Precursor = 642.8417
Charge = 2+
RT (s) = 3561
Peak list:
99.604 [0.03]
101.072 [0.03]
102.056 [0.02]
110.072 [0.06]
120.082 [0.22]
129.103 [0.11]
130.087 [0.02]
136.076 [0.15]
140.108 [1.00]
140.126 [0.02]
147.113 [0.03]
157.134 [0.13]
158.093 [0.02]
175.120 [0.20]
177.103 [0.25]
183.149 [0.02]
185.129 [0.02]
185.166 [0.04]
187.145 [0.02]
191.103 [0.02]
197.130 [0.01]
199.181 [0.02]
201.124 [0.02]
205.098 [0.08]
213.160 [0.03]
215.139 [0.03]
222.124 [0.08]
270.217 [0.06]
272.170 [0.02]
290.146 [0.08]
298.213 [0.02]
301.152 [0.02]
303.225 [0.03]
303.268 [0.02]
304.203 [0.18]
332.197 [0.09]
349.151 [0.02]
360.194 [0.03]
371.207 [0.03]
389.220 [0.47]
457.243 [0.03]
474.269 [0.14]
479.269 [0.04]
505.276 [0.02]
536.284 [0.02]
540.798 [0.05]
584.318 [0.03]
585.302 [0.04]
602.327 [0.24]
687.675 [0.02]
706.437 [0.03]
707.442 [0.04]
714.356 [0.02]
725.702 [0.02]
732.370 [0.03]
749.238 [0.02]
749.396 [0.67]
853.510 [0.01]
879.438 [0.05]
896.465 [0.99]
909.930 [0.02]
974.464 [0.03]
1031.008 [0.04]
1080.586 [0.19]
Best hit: GFK[Propionyl]FFQK[Propionyl]DR
Probability: 0.90
Mods: propionylation on K3 and propionylation on K7
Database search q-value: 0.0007
From protein: Polypyrimidine tract-binding protein 1 (PTBP1, P26599)
Protein positions: 509-517
Observed mass: 1283.669 Da
Fragment annotation: y1 175.12; y2 290.15; y3 474.27; y4 602.33; y5 749.40; y6 896.47; y7 1080.59; y7^2 540.80; b2 205.10; b3 389.22; b4 536.28; y1-NH3 158.09; y3-NH3 457.24; y4-H2O 584.32; y4-NH3 585.30; y5-NH3 732.37; y6-NH3 879.44; b3-H2O 371.21; a2 177.10; int FK[Propionyl]-CO 304.20; int FK[Propionyl] 332.20; int FK[Propionyl]F 479.27; imm(Q) 101.07; imm(F) 120.08

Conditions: The biological source of the sample is Homo sapiens. Conditions of this sample: strain: U2OS; material: cells (histone gel bands from total extract). Peptides were produced with trypsin as the protease. Instrument = Q Exactive HF; fragmentation = HCD.